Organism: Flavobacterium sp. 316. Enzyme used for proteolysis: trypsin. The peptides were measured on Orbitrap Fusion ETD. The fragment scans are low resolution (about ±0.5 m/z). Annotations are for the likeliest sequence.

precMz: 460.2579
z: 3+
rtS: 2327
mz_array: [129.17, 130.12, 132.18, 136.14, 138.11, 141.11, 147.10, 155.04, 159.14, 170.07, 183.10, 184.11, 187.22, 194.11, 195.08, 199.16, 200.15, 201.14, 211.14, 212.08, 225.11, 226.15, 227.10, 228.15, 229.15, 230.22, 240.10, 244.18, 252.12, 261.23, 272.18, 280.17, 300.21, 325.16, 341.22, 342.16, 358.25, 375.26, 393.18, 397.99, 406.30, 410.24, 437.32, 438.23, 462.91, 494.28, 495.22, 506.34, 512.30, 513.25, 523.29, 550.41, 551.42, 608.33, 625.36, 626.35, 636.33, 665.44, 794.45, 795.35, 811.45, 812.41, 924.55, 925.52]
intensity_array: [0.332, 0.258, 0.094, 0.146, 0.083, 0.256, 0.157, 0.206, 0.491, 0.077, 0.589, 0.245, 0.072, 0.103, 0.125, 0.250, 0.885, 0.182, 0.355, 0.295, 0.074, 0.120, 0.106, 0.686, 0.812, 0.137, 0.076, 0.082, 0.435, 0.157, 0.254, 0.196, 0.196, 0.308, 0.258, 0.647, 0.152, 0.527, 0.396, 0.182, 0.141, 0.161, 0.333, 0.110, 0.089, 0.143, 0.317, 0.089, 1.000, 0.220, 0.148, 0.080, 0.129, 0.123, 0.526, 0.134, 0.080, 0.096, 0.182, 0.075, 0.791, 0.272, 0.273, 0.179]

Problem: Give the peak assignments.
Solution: 147.10 y1, 261.23 y2, 375.26 y3, 512.30 y4, 625.36 y5, 811.45 y6, 406.30 y6++, 924.55 y7, 462.91 y7++, 228.15 b2, 342.16 b3, 129.17 y1-H2O, 244.18 y2-NH3, 358.25 y3-NH3, 495.22 y4-NH3, 794.45 y6-NH3, 211.14 b2-NH3, 325.16 b3-NH3, 437.32 b4-H2O, 200.15 a2, 159.14 immonium W, 513.25 y4 isotope, 626.35 y5 isotope, 795.35 y6-NH3 isotope, 812.41 y6 isotope, 925.52 y7 isotope

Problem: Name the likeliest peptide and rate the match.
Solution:
1. LNNLIWIHNNK (secure, 99%)

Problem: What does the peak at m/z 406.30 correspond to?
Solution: m/z 406.30, ion y6++, the last 6 residues (WIHNNK), charge 2+.

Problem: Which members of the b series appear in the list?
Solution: b2 and b3.

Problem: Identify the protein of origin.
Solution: Alpha-amylase (amyS, A0AAC9GI54, Flavobacterium anhuiense), residues 383 to 393; the same sequence is also encoded elsewhere (other genes: 2).

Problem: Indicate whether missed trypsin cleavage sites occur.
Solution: None were missed.